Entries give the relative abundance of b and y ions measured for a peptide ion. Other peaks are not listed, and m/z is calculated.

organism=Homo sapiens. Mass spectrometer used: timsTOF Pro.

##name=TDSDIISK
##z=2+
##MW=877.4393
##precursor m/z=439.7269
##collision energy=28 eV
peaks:
234.145  100 = y2
347.229  66 = y3
419.141  50 = b4
460.313  47 = y4
575.340  65 = y5
662.372  94 = y6
777.399  62 = y7

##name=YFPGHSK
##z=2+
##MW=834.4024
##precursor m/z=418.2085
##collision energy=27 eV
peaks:
371.204  61 = y3
428.225  48 = y4
465.213  48 = b4
525.278  100 = y5
672.346  53 = y6

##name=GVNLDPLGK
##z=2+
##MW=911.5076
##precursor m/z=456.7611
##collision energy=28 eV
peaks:
317.218  53 = y3
414.271  100 = y4
529.298  69 = y5
642.382  34 = y6
756.425  28 = y7

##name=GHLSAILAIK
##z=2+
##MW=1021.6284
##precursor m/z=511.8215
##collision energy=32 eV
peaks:
308.172  77 = b3
331.234  72 = y3
395.204  45 = b4
444.318  49 = y4
466.241  72 = b5
557.402  98 = y5
579.325  89 = b6
628.439  50 = y6
692.409  61 = b7
715.471  86 = y7
763.446  87 = b8
828.555  100 = y8

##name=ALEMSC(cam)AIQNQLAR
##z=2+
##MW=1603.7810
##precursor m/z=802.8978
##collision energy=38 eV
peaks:
314.171  13 = b3
359.240  17 = y3
445.212  41 = b4
487.299  32 = y4
532.244  36 = b5
601.342  100 = y5
729.400  71 = y6
763.311  22 = b7
842.484  37 = y7
876.395  39 = b8
913.521  54 = y8
1073.552  30 = y9
1160.584  28 = y10
1291.625  26 = y11
1359.640  19 = b12
1420.667  14 = y12